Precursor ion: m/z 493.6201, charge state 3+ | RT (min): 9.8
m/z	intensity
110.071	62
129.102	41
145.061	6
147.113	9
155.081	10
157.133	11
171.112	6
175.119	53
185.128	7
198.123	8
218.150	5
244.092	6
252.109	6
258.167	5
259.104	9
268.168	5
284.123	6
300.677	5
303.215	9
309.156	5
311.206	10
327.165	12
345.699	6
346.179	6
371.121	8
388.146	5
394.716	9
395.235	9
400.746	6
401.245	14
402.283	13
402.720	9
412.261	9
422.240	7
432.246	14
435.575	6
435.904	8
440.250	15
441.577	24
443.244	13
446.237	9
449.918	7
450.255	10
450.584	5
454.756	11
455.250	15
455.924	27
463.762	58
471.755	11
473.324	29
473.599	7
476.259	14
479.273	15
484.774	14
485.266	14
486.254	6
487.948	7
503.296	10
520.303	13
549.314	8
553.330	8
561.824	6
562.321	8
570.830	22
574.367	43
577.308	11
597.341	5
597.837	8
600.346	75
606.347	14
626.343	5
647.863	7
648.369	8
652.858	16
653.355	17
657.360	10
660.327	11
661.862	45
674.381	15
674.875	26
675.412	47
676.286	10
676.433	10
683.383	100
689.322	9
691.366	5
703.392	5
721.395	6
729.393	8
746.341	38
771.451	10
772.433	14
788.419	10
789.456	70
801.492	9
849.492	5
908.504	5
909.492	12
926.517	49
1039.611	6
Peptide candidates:
1. LAT(-h2o)ATIHNTTAVKR (likely)
2. LATAT(-h2o)IHNTTAVKR (long shot)
From protein: Large ribosomal subunit protein bL17 (rplQ, B2UL54)
Position in protein: 65-78
Species: Akkermansia muciniphila
What each peak is (first sequence):
  683.383 y13++
  789.456 y7
  110.071 imm(H)
  463.762 y8++
  175.119 y1
  926.517 y8
  675.412 y6
  574.367 y5
  473.324 y4
  455.924 y13+++
  674.875 y13-NH3++
  570.830 y10++
  674.381 y13-H2O++
  440.250 b5
  455.250 y8-NH3++
  606.347 y11++
  432.246 y12+++
  772.433 y7-NH3
  402.283 y3
  520.303 y9++
  909.492 y8-NH3
  327.165 internal-AT(-h2o)AT
  157.133 a2
  454.756 y8-H2O++
  155.081 internal-AT(-h2o)
  771.451 y7-H2O
  303.215 y2
  402.720 b8++
  395.235 y7++
  648.369 y12++ iso1
  562.321 y10-NH3++
  553.330 b6
  597.837 y11-NH3++
  422.240 b5-H2O
  185.128 b2
  487.948 precursor-NH3+++
  647.863 y12++
  252.109 internal-HN
  345.699 b7++
  1039.611 y9
  561.824 y10-H2O++
  171.112 internal-AV
  597.341 y11-H2O++
  268.168 b3
  908.504 y8-H2O

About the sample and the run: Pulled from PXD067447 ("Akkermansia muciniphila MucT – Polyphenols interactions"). The sample is from Akkermansia muciniphila ATCC BAA-835. Proteolysis: trypsin. Acquisition details: instrument Orbitrap Exploris 480, fragmentation HCD.